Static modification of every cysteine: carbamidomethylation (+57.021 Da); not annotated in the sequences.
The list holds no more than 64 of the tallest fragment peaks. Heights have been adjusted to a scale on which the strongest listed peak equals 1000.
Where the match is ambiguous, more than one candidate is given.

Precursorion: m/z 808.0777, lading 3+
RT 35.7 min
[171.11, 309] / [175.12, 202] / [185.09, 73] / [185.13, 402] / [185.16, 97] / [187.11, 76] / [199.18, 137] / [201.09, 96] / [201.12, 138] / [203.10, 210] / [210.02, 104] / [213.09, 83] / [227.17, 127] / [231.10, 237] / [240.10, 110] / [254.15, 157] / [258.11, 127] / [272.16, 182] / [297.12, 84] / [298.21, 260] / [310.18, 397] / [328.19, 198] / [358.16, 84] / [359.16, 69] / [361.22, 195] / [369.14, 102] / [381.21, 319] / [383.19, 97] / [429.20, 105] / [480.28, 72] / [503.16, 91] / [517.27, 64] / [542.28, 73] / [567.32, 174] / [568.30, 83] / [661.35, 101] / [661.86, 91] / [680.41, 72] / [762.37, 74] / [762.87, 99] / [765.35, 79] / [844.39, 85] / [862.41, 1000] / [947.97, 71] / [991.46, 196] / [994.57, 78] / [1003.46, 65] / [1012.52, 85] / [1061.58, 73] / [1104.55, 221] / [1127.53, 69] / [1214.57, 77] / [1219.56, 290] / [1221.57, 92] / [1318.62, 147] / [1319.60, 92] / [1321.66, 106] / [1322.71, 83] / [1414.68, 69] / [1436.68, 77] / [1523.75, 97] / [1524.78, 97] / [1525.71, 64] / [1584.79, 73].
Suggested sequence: AVTEQGAELSNEERN[Deamidated]LLSVAYK
Probability correct: 0.75
Alternatives: AVTEQGAELSN[Deamidated]EERNLLSVAYK (confidence 0.05); none of these (confidence 0.20)
The doubt is over which residue is modified.
Measured neutral mass: 2421.211 Da
Annotated peaks (best match): b2 171.11, b3-H2O 254.15, b3 272.16, y2 310.18, y3 381.21, b4-H2O 383.19, y4 480.28, y5 567.32, y11 2+ 661.86, y6 680.41, b19-H2O 2+ 1012.52, y11 1322.71, y13 1523.75

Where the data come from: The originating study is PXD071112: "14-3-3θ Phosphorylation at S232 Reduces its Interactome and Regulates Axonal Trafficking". The sample material stems from Mus musculus. Conditions of this sample: material: cerebral cortex; genotype: Cre control; sex: female; time: 3 months of age; extract: anti-14-3-3θ immunoprecipitation. The peptides result from digestion with trypsin. Instrument: LTQ Orbitrap Velos, HCD.